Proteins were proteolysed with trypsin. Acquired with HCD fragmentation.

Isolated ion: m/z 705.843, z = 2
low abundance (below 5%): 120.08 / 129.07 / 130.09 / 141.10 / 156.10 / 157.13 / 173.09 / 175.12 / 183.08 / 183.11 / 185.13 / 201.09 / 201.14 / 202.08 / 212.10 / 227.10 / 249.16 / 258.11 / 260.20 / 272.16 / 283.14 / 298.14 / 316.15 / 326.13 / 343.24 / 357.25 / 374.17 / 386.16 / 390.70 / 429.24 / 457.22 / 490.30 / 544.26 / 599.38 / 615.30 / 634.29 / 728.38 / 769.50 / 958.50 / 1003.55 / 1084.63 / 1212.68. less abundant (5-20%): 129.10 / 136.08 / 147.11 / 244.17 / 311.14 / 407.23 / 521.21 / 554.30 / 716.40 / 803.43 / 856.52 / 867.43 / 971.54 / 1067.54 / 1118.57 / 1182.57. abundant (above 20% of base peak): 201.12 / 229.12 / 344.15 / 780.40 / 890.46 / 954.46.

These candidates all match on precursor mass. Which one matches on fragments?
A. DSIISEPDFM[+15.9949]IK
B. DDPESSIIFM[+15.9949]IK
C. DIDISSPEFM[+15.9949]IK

Best fit: C

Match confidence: 0.99
Peak assignments: a2 at 201.12, b3 at 344.15, b2 at 229.12, y8 at 954.46, y6 at 780.40, y8-CH4SO at 890.46, y6-CH4SO at 716.40, y7 at 867.43, y10 at 1182.57, y7-CH4SO at 803.43, y10-CH4SO at 1118.57, y4 at 554.30, y1 at 147.11, y1-H2O at 129.10, y3 at 407.23, int. PEFM[+15.9949] at 521.21, y9 at 1067.54, immonium F at 120.08, a3 at 316.15, y9-CH4SO at 1003.55, y4-CH4SO at 490.30, int. IDIS at 429.24, int. PEF at 374.17, y6(2+) at 390.70, y1-NH3 at 130.09, int. PEFM[+15.9949]I at 634.29, y3-CH4SO at 343.24, int. PE at 227.10, y2 at 260.20, b5 at 544.26, b3-H2O at 326.13